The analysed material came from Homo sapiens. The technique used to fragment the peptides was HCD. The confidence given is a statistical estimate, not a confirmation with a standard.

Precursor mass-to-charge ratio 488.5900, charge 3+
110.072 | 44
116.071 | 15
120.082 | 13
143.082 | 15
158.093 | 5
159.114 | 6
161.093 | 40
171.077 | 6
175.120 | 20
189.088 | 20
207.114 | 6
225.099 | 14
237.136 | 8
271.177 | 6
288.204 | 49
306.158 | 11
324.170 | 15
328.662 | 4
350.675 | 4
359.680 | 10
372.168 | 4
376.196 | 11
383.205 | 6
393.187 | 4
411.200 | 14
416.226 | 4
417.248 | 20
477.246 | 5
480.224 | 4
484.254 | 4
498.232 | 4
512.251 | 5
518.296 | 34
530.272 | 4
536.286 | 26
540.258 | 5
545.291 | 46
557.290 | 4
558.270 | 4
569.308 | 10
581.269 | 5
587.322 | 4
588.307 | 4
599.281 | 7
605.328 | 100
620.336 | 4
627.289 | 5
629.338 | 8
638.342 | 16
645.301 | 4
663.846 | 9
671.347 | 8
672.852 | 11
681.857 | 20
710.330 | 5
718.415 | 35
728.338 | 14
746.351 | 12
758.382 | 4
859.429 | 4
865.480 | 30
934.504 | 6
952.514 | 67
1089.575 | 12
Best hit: TSSVHSFLSTELR
ID confidence: 99%
Modifications: none
Molecular formula: C63H102N18O22
Calculated mass: 1462.7416 Da
Precursor mass error: +4.5 ppm
Intensity explained: 82%
Backbone bonds with an ion: 11 of 12
Order not fixed by the main ion series: S3-V4
Explained peaks: {"y(1)": 175.120, "y(2)": 288.204, "y(3)": 417.248, "y(4)": 518.296, "y(5)": 605.328, "y(6)": 718.415, "y(7)": 865.480, "y(8)": 952.514, "y(9)": 1089.575, "y(9)++": 545.291, "y(11)++": 638.342, "y(12)++": 681.857, "b(2)": 189.088, "b(5)": 512.251, "b(6)": 599.281, "b(7)": 746.351, "b(8)": 859.429, "y(1)-NH3": 158.093, "y(2)-NH3": 271.177, "y(5)-H2O": 587.322, "y(5)-NH3": 588.307, "y(8)-H2O": 934.504, "y(9)-H2O++": 536.286, "y(11)-H2O++": 629.338, "y(12)-H2O++": 672.852, "b(2)-H2O": 171.077, "b(6)-H2O": 581.269, "b(7)-H2O": 728.338, "a(2)": 161.093, "a(5)": 484.254, "int(HS)": 225.099, "int(VH)": 237.136, "int(SVH-H2O)": 306.158, "int(SVH)": 324.170, "int(HSF)": 372.168, "int(SSVH)": 411.200, "immonium H": 110.072, "immonium F": 120.082}